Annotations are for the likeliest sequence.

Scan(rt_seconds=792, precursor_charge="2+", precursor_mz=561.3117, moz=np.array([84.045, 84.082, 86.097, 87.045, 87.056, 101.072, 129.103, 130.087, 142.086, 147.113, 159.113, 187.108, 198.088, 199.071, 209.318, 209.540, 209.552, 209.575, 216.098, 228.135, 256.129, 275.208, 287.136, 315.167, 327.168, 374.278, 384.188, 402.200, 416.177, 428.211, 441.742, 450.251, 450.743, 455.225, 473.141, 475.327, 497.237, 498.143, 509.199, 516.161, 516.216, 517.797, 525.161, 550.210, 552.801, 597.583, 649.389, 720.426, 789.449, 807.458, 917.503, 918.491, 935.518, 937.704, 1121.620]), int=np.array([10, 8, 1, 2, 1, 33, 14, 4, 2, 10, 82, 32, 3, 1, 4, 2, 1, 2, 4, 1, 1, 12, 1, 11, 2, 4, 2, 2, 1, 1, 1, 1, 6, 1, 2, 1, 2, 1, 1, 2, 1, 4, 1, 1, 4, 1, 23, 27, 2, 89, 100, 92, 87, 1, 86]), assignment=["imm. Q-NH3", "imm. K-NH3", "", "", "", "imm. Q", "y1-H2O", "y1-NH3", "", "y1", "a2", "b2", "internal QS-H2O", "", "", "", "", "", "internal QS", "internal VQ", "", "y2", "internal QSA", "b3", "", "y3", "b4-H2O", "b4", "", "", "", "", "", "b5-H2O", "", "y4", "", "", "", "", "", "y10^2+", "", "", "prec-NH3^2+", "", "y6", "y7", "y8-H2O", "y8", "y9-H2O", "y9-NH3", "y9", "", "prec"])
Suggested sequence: SVQSASSTVKK
Probability correct: 0.99
Mods: none; Molecular formula: C46H84N14O18; Theoretical neutral mass: 1120.6088 Da; Share of listed intensity explained: 94%; Protein: MAP7 domain-containing protein 3 (MAP7D3, Q8IWC1); Protein positions: 550-560; Residues the ladder does not order: none

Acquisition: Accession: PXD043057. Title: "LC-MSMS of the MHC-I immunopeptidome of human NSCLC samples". Sample origin: Homo sapiens. Sample conditions: material: lung tumor tissue; clinical group: non-small cell lung carcinoma; extract: MHC class I immunoprecipitation (W6/32), eluted peptides. Digestion protocol: none (no protease). Spectra were acquired on orbitrap.